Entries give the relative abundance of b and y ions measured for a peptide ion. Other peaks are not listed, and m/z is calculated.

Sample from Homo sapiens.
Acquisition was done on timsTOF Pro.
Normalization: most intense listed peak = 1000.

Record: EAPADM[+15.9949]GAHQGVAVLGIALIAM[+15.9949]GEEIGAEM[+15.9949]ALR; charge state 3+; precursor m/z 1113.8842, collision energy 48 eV
359.24 | 391 [y3] / 506.28 | 336 [y4] / 626.27 | 636 [b13++] / 631.24 | 382 [b6] / 635.32 | 682 [y5] / 669.81 | 673 [y12++] / 675.81 | 845 [b14++] / 706.36 | 455 [y6]
732.35 | 436 [b15++] / 760.86 | 746 [b16++] / 761.87 | 473 [y14++] / 763.38 | 527 [y7] / 817.40 | 873 [b17++] / 818.41 | 655 [y15++] / 852.92 | 800 [b18++] / 853.93 | 736 [y16++]
876.46 | 100 [y8] / 909.46 | 418 [b19++] / 910.47 | 1000 [y17++] / 966.01 | 527 [b20++] / 995.52 | 391 [y19++] / 1001.52 | 418 [b21++] / 1005.50 | 100 [y9] / 1024.42 | 391 [b10]
1103.55 | 91 [b23++] / 1134.55 | 109 [y10] / 1168.07 | 446 [b24++] / 1191.57 | 655 [y11] / 1232.60 | 455 [b25++] / 1251.54 | 127 [b13] / 1289.14 | 100 [b26++] / 1338.60 | 291 [y12]
1350.61 | 91 [b14] / 1409.64 | 345 [y13] / 1522.72 | 354 [y14] / 1635.81 | 191 [y15]

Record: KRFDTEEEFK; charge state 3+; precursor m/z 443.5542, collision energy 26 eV
285.20 | 527 [b2] / 294.18 | 905 [y2] / 324.68 | 453 [b5++] / 389.20 | 383 [b6++] / 423.22 | 537 [y3] / 453.72 | 398 [b7++] / 547.30 | 1000 [b4] / 552.27 | 299 [y4]
600.78 | 174 [y9++] / 648.35 | 244 [b5] / 681.31 | 318 [y5] / 777.39 | 174 [b6] / 782.36 | 284 [y6] / 906.43 | 164 [b7] / 1044.45 | 65 [y8]

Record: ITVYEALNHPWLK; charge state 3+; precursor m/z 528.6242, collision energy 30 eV
260.20 | 399 [y2] / 314.21 | 171 [b3] / 397.72 | 462 [y6++] / 446.28 | 544 [y3] / 454.26 | 418 [y7++] / 489.78 | 354 [y8++] / 543.33 | 1000 [y4] / 554.30 | 392 [y9++]
635.83 | 816 [y10++] / 680.39 | 146 [y5] / 685.37 | 215 [y11++] / 794.43 | 487 [y6] / 907.51 | 386 [y7] / 978.55 | 63 [y8] / 1107.59 | 260 [y9] / 1270.66 | 475 [y10]
1324.67 | 82 [b11]

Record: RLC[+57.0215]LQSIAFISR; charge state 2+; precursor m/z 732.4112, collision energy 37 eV
262.15 | 580 [y2] / 375.24 | 753 [y3] / 430.22 | 346 [b3] / 522.30 | 741 [y4] / 543.31 | 790 [b4] / 671.37 | 333 [b5] / 706.42 | 580 [y6] / 758.40 | 1000 [b6]
793.46 | 839 [y7] / 871.48 | 654 [b7] / 921.52 | 543 [y8] / 942.52 | 988 [b8] / 1034.60 | 988 [y9] / 1089.59 | 494 [b9] / 1194.63 | 321 [y10] / 1202.67 | 420 [b10]
1289.70 | 123 [b11] / 1307.71 | 531 [y11]

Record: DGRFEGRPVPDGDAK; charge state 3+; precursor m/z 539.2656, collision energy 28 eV
218.15 | 251 [y2] / 333.18 | 294 [y3] / 390.20 | 119 [y4] / 409.70 | 306 [b7++] / 458.23 | 328 [b8++] / 505.23 | 200 [y5] / 506.26 | 417 [y10++] / 507.76 | 336 [b9++]
556.29 | 336 [b10++] / 602.28 | 285 [y6] / 605.27 | 298 [b5] / 613.80 | 264 [b11++] / 642.31 | 204 [b12++] / 644.32 | 226 [y12++] / 662.29 | 179 [b6] / 699.82 | 1000 [b13++]
735.34 | 183 [b14++] / 750.88 | 260 [y14++] / 798.40 | 196 [y8] / 818.39 | 247 [b7]

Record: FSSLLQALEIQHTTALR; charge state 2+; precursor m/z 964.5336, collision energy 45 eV
235.11 | 417 [b2] / 288.20 | 378 [y2] / 322.14 | 228 [b3] / 359.24 | 409 [y3] / 435.22 | 646 [b4] / 460.29 | 354 [y4] / 548.31 | 677 [b5] / 561.34 | 378 [y5]
676.37 | 370 [b6] / 698.39 | 520 [y6] / 747.40 | 378 [b7] / 826.45 | 638 [y7] / 860.49 | 173 [b8] / 939.54 | 1000 [y8] / 989.53 | 205 [b9] / 1068.58 | 331 [y9]
1102.61 | 669 [b10] / 1181.66 | 622 [y10] / 1230.67 | 87 [b11] / 1252.70 | 339 [y11] / 1367.73 | 181 [b12] / 1380.76 | 236 [y12] / 1493.84 | 213 [y13]

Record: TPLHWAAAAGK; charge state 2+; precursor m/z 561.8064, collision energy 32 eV
199.11 | 676 [b2] / 275.17 | 724 [y3] / 346.21 | 552 [y4] / 488.28 | 1000 [y6] / 674.36 | 533 [y7] / 777.40 | 381 [b7] / 848.44 | 219 [b8] / 919.48 | 962 [b9]
924.51 | 476 [y9]

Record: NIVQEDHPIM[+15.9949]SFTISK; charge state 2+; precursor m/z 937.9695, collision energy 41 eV
234.14 | 545 [y2] / 327.20 | 1000 [b3] / 347.23 | 602 [y3] / 455.26 | 523 [b4] / 829.41 | 114 [y7] / 836.39 | 273 [b7] / 1039.55 | 455 [y9] / 1420.68 | 682 [y12]
1641.79 | 545 [b14]